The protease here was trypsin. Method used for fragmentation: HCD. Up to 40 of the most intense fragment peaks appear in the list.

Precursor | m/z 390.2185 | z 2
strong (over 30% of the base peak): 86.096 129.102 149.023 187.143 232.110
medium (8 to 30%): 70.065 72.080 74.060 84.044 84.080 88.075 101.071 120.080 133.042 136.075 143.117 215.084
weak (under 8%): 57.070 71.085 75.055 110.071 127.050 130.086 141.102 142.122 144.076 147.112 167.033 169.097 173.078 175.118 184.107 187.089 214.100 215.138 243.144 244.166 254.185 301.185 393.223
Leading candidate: unknown